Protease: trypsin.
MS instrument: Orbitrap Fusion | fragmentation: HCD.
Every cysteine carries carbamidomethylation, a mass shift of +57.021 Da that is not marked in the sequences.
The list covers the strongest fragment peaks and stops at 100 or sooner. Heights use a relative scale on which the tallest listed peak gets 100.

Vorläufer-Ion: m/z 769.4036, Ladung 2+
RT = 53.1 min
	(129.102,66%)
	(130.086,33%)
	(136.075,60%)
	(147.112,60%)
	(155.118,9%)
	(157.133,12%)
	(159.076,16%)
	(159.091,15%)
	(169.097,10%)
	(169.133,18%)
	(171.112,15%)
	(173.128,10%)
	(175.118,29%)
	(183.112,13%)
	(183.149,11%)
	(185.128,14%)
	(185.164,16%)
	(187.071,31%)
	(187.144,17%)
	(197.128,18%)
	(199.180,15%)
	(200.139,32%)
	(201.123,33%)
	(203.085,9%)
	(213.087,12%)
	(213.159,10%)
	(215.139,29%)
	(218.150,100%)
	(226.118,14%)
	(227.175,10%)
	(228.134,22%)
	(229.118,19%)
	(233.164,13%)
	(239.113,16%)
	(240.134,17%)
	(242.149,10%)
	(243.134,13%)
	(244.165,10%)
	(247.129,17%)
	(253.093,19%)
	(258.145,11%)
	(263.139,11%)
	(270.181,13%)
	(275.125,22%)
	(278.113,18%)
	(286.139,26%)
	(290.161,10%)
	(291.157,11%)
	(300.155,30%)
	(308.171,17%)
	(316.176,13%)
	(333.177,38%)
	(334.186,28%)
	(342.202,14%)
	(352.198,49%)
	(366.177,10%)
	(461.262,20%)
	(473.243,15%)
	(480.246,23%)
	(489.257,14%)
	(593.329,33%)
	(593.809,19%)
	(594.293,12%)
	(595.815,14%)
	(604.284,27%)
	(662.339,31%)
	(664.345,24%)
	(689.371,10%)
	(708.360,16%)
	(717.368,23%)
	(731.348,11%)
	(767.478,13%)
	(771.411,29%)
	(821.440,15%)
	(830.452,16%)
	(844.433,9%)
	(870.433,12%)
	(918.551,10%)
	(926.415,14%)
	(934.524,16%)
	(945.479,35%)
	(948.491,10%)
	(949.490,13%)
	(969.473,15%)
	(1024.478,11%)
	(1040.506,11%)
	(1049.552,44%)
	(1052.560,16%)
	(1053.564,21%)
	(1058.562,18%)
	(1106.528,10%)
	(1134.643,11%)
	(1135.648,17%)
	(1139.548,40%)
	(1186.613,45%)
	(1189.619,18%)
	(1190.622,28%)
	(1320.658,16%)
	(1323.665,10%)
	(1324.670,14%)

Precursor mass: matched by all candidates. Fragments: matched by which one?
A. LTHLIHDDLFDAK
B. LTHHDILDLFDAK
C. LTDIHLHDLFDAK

B, which is LTHHDILDLFDAK. b and y ions matched in the spectrum: 17 for A, 23 for B and 14 for C.

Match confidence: 99%
Explained peaks: [(147.112, "y1"), (218.150, "y2"), (333.177, "y3"), (480.246, "y4"), (593.329, "y5"), (708.360, "y6"), (821.440, "y7"), (934.524, "y8"), (1049.552, "y9"), (1186.613, "y10"), (593.809, "y10^2+"), (1323.665, "y11"), (662.339, "y11^2+"), (215.139, "b2"), (352.198, "b3"), (489.257, "b4"), (604.284, "b5"), (717.368, "b6"), (830.452, "b7"), (945.479, "b8"), (473.243, "b8^2+"), (1058.562, "b9"), (1320.658, "b11"), (129.102, "y1-18"), (130.086, "y1-17"), (200.139, "y2-18"), (201.123, "y2-17"), (197.128, "b2-18"), (334.186, "b3-18"), (187.144, "a2"), (461.262, "a4"), (689.371, "a6"), (159.076, "int. DA-28"), (187.071, "int. DA"), (199.180, "int. IL-28"), (227.175, "int. IL"), (229.118, "int. DI"), (239.113, "int. TH"), (247.129, "int. HH-28"), (253.093, "int. HD"), (275.125, "int. HH"), (342.202, "int. DIL"), (366.177, "int. HDI"), (1324.670, "y11 iso1")]